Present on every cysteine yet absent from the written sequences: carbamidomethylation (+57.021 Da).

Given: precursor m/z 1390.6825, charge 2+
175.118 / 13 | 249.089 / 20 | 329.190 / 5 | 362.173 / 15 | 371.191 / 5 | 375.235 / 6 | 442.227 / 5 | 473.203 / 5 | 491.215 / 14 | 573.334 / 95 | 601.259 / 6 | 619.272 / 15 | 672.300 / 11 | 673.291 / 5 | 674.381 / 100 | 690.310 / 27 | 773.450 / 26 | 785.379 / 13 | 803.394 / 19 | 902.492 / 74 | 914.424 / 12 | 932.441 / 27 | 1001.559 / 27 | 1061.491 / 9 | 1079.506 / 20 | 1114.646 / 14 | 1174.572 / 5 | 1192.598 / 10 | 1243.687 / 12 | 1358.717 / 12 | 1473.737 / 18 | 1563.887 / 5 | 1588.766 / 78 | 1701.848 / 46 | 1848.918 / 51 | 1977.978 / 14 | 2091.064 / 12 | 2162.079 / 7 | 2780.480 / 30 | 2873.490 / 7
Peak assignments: [(175.12, "y1"), (375.24, "y3"), (573.33, "y5"), (674.38, "y6"), (773.45, "y7"), (902.49, "y8"), (1001.56, "y9"), (1114.65, "y10"), (1243.69, "y11"), (1358.72, "y12"), (1473.74, "y13"), (1588.77, "y14"), (1701.85, "y15"), (1848.92, "y16"), (1977.98, "y17"), (2162.08, "y19"), (249.09, "b2"), (362.17, "b3"), (491.22, "b4"), (619.27, "b5"), (690.31, "b6"), (803.39, "b7"), (932.44, "b8"), (1079.51, "b9"), (1192.60, "b10"), (473.20, "b4-H2O"), (601.26, "b5-H2O"), (672.30, "b6-H2O"), (673.29, "b6-NH3"), (785.38, "b7-H2O"), (914.42, "b8-H2O"), (1061.49, "b9-H2O"), (1174.57, "b10-H2O"), (371.19, "int(LEQ)"), (442.23, "int(LEQA)")]
Matches:
* M[Oxidation]TLEQALEFIDDDELVEVTPTSIR [confident, 99%]
Modified residues: oxidation on M1 | Elemental formula: C120H194N28O45S | Intensity explained: 93% | Backbone bonds with an ion: 20 of 23 | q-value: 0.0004 | Source protein: Large ribosomal subunit assembly factor BipA (bipA, P0A3B3) | Organism: Escherichia coli | Order taken from the database: M1-T2, P20-T21, S22-I23

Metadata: The material is from Escherichia coli. Experimental condition: strain: chi1488 (minicell-producing); material: minicells (cell poles); extract: anti-GFP pull-down of MS2-GFP-bound RNA, on-bead tryptic digest. Protein digestion was performed with trypsin. Measurements were performed with Q Exactive Plus as the instrument. The software merged each recognised isotope cluster into one peak at charge 1.